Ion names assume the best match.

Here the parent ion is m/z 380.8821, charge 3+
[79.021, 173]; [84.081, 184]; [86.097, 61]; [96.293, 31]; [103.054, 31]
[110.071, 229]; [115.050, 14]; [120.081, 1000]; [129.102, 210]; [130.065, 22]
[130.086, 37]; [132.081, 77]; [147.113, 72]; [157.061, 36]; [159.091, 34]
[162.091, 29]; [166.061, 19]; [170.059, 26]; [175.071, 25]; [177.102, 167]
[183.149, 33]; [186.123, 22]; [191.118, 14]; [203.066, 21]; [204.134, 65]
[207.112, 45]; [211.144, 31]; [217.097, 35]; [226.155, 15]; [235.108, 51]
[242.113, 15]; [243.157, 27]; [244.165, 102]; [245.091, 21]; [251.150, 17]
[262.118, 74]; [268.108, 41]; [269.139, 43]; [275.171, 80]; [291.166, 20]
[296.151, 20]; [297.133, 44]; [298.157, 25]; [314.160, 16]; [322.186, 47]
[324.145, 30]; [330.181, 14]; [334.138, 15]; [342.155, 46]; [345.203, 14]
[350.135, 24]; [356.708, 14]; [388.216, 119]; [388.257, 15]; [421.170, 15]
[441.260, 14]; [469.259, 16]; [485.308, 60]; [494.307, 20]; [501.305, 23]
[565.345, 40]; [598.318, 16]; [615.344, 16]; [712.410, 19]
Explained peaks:
84.081	Imm-K-NH3
86.097	Imm-L/I
110.071	Imm-H
120.081	Imm-F
129.102	y1-H2O
130.086	y1-NH3
147.113	y1
159.091	Imm-W
177.102	a1
183.149	int(PL-CO)
186.123	y2-H2O
204.134	y2
211.144	int(PL)
226.155	int(KP)
243.157	y5++
275.171	y3
314.160	a2
324.145	b2-H2O
342.155	b2
388.257	y4
469.259	b7++
485.308	y5
Peptide: [Carbamidomethyl]-FHWKPLAGK [45%] / FH[Carbamidomethyl]WKPLAGK [30%]
The peaks do not settle the modification site.
Observed mass: 1139.624 Da

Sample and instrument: Species: Escherichia coli. Protease for the digest: trypsin. Instrument: Q Exactive; fragmentation: HCD.